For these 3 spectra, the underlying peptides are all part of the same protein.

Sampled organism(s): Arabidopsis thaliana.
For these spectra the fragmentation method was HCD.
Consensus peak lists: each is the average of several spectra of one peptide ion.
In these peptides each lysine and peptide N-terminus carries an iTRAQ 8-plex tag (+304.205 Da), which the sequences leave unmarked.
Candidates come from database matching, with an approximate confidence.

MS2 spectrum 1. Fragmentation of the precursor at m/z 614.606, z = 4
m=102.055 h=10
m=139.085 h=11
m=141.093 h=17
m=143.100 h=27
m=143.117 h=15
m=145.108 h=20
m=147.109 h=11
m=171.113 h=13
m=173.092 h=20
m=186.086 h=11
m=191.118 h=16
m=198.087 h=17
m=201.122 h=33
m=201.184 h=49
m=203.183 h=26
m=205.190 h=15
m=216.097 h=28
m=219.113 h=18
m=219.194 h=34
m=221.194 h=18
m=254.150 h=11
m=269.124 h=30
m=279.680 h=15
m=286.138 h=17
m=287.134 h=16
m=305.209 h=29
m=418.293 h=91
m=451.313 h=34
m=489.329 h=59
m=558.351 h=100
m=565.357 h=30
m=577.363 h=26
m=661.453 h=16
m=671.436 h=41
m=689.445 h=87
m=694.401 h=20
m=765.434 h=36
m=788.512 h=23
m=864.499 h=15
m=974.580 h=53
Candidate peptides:
1. IASLVADIFANTAVAENK - 99%
Fragment assignments: 451.313 y1+ | 565.357 y2+ | 694.401 y3+ | 765.434 y4+ | 864.499 y5+ | 418.293 b1+ | 489.329 b2+ | 689.445 b4+ | 788.512 b5+ | 974.580 b7+ | 558.351 b3-H2O+ | 671.436 b4-H2O+ | 661.453 a4+ | 143.117 int VA-CO | 171.113 int VA | 173.092 int TA | 186.086 int AN | 191.118 int FA-CO | 198.087 int NT-H2O | 201.122 int SL | 216.097 int NT | 219.113 int FA | 269.124 int ANT-H2O | 286.138 int VAD | 287.134 int ANT | 102.055 imm(E) | 305.209 tag ion

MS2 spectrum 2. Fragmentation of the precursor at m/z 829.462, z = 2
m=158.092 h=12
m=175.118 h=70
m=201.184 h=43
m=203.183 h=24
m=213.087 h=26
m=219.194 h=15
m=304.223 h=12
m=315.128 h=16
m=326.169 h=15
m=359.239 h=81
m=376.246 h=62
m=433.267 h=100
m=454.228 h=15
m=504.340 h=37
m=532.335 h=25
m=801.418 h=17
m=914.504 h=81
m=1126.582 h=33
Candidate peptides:
1. AGVPDLGAAQDLAR - 99%
Fragment assignments: 175.118 y1+ | 359.239 y3+ | 801.418 y8+ | 1126.582 y11+ | 376.246 b1+ | 433.267 b2+ | 532.335 b3+ | 914.504 b7+ | 158.092 y1-NH3+ | 504.340 a3+ | 213.087 int PD | 315.128 int AQD | 326.169 int PDL | 454.228 int PDLGA

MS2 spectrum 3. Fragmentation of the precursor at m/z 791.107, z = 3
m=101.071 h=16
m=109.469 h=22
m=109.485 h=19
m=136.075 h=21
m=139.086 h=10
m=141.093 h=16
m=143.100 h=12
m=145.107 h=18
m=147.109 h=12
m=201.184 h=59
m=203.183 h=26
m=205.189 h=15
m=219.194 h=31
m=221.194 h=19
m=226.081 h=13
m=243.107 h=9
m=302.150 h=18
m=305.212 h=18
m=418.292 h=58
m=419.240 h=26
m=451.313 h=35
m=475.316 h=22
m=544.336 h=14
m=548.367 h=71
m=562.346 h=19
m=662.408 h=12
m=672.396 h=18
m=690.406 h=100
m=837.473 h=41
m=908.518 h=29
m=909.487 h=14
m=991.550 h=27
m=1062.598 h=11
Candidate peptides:
1. LGSQFATAIQNASETPK - 99%
Fragment assignments: 451.313 y1+ | 548.367 y2+ | 418.292 b1+ | 475.316 b2+ | 562.346 b3+ | 690.406 b4+ | 837.473 b5+ | 908.518 b6+ | 544.336 b3-H2O+ | 672.396 b4-H2O+ | 991.550 b7-H2O+ | 662.408 a4+ | 243.107 int QN | 101.071 imm(Q) | 305.212 tag ion

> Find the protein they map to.
Protein PLASTID TRANSCRIPTIONALLY ACTIVE 16, chloroplastic (PTAC16, Q9STF2).

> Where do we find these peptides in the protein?
AGVPDLGAAQDLAR (120-133), IASLVADIFANTAVAENK (301-318), LGSQFATAIQNASETPK (430-446).

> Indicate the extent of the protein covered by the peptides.
The covered part amounts to 49 of 510 residues (10%).